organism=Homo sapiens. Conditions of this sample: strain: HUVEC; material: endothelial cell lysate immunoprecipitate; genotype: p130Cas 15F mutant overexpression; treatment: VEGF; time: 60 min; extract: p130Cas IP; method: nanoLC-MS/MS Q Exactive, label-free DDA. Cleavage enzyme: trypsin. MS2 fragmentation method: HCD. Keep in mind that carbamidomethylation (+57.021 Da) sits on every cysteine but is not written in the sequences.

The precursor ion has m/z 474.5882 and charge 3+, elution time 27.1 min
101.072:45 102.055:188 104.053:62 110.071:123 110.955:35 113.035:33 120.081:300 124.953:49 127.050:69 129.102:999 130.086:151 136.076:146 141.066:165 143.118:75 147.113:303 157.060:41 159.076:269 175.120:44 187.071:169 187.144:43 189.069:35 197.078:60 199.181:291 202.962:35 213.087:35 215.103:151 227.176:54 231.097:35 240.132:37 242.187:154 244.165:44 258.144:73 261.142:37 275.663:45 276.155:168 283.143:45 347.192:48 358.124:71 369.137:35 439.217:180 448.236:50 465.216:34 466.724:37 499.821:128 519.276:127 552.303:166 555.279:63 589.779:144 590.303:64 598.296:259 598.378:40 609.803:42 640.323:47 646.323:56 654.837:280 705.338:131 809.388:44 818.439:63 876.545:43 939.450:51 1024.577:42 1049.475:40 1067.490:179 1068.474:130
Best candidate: ILKEEQELYQ[Deamidated]K, very strong, 99%
Modifications: deamidation on Q10
Formula: C64H104N14O22
Precursor mass error: -1.5 ppm
Matched intensity: 52%
Bonds covered: 7 of 10
Protein match: Unconventional myosin-VI (MYO6, Q9UM54)
Location: 488-498
Neutral mass: 1420.743 Da
Peaks accounted for:
101.072 45 Q immonium
102.055 188 E immonium
104.053 62 n/a
110.071 123 n/a
110.955 35 n/a
113.035 33 n/a
120.081 300 n/a
124.953 49 n/a
127.050 69 n/a
129.102 999 y1-18
130.086 151 y1-17
136.076 146 Y immonium
141.066 165 n/a
143.118 75 n/a
147.113 303 y1
157.060 41 n/a
159.076 269 n/a
175.120 44 n/a
187.071 169 n/a
187.144 43 n/a
189.069 35 n/a
197.078 60 n/a
199.181 291 a2
202.962 35 n/a
213.087 35 n/a
215.103 151 n/a
227.176 54 b2
231.097 35 n/a
240.132 37 n/a
242.187 154 n/a
244.165 44 n/a
258.144 73 y2-18
261.142 37 n/a
275.663 45 n/a
276.155 168 y2
283.143 45 n/a
347.192 48 n/a
358.124 71 n/a
369.137 35 n/a
439.217 180 y3
448.236 50 n/a
465.216 34 n/a
466.724 37 n/a
499.821 128 n/a
519.276 127 n/a
552.303 166 y4
555.279 63 n/a
589.779 144 y9-17(2+)
590.303 64 n/a
598.296 259 y9(2+)
598.378 40 n/a
609.803 42 n/a
640.323 47 n/a
646.323 56 y10-17(2+)
654.837 280 y10(2+)
705.338 131 n/a
809.388 44 n/a
818.439 63 n/a
876.545 43 n/a
939.450 51 n/a
1024.577 42 n/a
1049.475 40 y8-18
1067.490 179 y8
1068.474 130 n/a